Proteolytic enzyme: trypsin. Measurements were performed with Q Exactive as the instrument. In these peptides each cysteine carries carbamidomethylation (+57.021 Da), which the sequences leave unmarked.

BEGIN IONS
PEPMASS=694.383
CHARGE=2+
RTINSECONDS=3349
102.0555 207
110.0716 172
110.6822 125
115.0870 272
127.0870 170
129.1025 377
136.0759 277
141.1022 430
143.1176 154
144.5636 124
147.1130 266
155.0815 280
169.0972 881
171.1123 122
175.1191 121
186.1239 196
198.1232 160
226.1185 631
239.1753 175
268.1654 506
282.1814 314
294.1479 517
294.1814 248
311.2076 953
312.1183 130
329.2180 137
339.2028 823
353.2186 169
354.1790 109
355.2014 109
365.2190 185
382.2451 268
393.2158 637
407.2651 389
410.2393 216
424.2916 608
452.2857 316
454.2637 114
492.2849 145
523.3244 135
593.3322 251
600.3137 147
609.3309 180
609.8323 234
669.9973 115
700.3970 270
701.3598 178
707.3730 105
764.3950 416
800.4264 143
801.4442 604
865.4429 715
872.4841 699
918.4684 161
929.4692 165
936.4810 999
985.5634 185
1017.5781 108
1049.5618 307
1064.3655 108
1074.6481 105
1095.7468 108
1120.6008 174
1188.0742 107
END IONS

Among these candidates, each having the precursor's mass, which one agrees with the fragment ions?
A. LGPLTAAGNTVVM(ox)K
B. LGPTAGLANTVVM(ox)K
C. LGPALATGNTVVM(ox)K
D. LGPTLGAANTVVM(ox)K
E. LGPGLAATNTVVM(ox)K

Choice C (LGPALATGNTVVM(ox)K). Matched b and y fragment ions: 11 for A, 10 for B, 17 for C, 10 for D and 10 for E.

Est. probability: 99%
Peak assignments:
936.4810,y9
311.2076,a4
339.2028,b4
865.4429,y8
872.4841,y9-CH4SO
393.2158,y3
226.1185,int(GPA)
424.2916,a5
801.4442,y8-CH4SO
294.1479,y2
268.1654,b3
764.3950,y7
129.1025,y1-H2O
452.2857,b5
282.1814,int(PAL)
1049.5618,y10
700.3970,y7-CH4SO
147.1130,y1
593.3322,y5
609.8323,y12^2+ isotope
985.5634,y10-CH4SO
609.3309,y12^2+
1120.6008,y11
353.2186,int(PALA)
918.4684,y9-H2O
143.1176,a2
492.2849,y4
329.2180,y3-CH4SO
523.3244,b6
171.1123,b2
454.2637,int(PALAT)
707.3730,y6